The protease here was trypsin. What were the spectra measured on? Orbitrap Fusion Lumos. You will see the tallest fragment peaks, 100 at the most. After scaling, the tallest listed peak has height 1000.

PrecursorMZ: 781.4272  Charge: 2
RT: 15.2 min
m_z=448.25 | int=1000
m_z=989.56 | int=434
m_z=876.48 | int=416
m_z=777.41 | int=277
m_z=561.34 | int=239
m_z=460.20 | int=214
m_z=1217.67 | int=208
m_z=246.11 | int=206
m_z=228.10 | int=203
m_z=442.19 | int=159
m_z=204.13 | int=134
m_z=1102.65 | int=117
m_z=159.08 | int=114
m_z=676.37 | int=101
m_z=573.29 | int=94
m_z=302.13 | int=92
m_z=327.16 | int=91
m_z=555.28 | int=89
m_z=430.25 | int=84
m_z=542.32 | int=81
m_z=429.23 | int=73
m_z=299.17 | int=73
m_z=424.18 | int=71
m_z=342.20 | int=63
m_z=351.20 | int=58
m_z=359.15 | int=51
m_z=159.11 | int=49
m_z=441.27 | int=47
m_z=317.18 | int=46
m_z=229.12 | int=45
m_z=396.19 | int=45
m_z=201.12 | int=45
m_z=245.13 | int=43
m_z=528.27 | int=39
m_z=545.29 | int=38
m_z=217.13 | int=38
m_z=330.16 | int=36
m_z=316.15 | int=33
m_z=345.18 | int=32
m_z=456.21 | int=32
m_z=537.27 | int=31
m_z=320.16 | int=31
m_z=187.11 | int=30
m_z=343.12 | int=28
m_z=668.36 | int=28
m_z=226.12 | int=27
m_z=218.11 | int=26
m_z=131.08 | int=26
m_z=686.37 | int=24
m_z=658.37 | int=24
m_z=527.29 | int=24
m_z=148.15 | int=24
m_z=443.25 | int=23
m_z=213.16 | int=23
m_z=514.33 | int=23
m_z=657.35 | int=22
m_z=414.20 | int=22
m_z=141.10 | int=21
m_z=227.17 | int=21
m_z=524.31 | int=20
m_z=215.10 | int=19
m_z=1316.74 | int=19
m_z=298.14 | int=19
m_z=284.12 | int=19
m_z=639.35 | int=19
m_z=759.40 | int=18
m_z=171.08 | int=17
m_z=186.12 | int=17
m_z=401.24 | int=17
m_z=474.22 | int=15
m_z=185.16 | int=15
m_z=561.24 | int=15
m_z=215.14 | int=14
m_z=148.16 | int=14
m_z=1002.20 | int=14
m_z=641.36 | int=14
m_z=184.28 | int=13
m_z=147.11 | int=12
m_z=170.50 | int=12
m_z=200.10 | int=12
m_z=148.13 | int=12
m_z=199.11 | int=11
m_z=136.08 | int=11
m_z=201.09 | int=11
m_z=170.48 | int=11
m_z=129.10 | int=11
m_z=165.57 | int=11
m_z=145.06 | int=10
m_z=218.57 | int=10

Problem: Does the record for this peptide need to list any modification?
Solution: No reportable modification.

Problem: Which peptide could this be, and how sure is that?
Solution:
* TGSVDIIVTDLPFGK (confident)

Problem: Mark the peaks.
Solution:
147.11 y1
204.13 y2
351.20 y3
448.25 y4
561.34 y5
676.37 y6
777.41 y7
876.48 y8
989.56 y9
1102.65 y10
1217.67 y11
1316.74 y12
159.08 b2
246.11 b3
345.18 b4
460.20 b5
573.29 b6
686.37 b7
129.10 y1-H2O
186.12 y2-H2O
187.11 y2-NH3
430.25 y4-H2O
759.40 y7-H2O
228.10 b3-H2O
327.16 b4-H2O
442.19 b5-H2O
555.28 b6-H2O
668.36 b7-H2O
131.08 a2
218.11 a3
317.18 a4
545.29 a6
145.06 GS internal
185.16 IV-CO internal
201.12 VT internal
213.16 IV internal
215.10 VD internal
217.13 PF-CO internal
227.17 II internal
229.12 DI internal
245.13 PF internal
284.12 SVD-H2O internal
298.14 VTD-H2O internal
302.13 SVD internal
316.15 VTD internal
330.16 TDL internal
342.20 DII internal
359.15 GSVD internal
429.23 IVTD internal
441.27 VDII internal

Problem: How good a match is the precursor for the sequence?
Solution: The error is 0.0 ppm relative to the theoretical m/z of 781.4272.